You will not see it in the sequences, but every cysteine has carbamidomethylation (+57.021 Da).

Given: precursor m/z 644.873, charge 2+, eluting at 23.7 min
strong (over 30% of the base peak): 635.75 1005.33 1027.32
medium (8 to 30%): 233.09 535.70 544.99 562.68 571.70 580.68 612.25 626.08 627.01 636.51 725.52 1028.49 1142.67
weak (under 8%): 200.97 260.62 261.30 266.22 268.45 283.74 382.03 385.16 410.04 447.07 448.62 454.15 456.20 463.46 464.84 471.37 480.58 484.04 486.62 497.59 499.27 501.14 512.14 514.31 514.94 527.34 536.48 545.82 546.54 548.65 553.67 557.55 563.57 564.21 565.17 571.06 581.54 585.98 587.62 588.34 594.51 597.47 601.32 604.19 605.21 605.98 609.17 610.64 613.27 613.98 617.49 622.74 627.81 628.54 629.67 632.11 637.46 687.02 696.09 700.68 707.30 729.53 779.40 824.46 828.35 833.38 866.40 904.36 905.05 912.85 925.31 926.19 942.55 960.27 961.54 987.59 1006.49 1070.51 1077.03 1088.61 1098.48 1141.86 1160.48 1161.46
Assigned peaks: y3+ (385.16), y5+ (612.25), y6+ (725.52), y7+ (824.46), y9+ (1088.61), y9++ (544.99), b5+ (564.21), b7+ (833.38), b8+ (904.36), b9+ (1005.33), b10+ (1142.67), b10++ (571.70), y6-H2O+ (707.30), y9-H2O+ (1070.51), y9-H2O++ (535.70), b9-H2O+ (987.59), prec-H2O++ (635.75), b9+ 13C (1006.49)
Peptide matches:
  SLYTVIRATHK [0.99]
Chemical formula: C58H97N17O16
Theoretical neutral mass: 1287.7299 Da
Cleavages seen: 8 of 10
Protein: Small ribosomal subunit protein uS10 (rpsJ, A0A2T5IPA1)
Location: 47-57
Species: Trichococcus patagoniensis

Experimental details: Sampled organism(s): Trichococcus patagoniensis. Conditions of this sample: strain: DSM 18806T; material: cells; treatment: growth at 30 °C; extract: French press lysate, in-gel tryptic digest; fraction: gel slice d. Proteins were proteolysed with trypsin. Data were collected with CID fragmentation on LTQ Orbitrap. MS2 resolution: low (0.5 m/z tolerance).